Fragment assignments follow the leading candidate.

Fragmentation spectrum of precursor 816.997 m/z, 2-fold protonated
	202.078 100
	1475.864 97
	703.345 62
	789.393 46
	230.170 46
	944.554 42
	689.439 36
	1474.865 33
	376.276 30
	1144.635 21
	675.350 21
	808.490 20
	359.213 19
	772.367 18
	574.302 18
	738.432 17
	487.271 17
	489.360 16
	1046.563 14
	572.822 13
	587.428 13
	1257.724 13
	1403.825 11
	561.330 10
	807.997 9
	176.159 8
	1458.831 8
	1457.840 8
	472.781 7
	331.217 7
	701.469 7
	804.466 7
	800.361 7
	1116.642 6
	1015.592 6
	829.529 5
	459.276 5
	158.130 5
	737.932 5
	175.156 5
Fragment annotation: cleaved tag (230.170); y1 (376.276); b4^2+ (472.781); y2 (489.360); b6^2+ (572.822); b1 (587.428); y4 (689.439); b2 (701.469); y5 (804.466); parent-18^2+ (807.997); parent-17^2+ (808.490); b3 (829.529); b4 (944.554); b5 (1015.592); y7 (1046.563); a6 (1116.642); b6 (1144.635); b7 (1257.724)
Assignment: [TMT6plex]-K[TMT6plex]NQDAEIK[TMT6plex] (99%)
PTMs: a TMT 6/10/11-plex tag on the N-terminus, a TMT 6/10/11-plex tag on K1 and a TMT 6/10/11-plex tag on K8
Elemental formula: C63[13C]12H128N15[15N]3O21
Calculated monoisotopic mass: 1631.9815 Da
Explained intensity: 37%
Backbone bonds with an ion: 7 of 7
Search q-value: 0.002

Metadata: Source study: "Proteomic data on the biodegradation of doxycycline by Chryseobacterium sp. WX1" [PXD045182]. The sample is from Chryseobacterium sp. P567. Protein cleavage by trypsin. Note that the data were acquired on Orbitrap Exploris 480 with HCD fragmentation.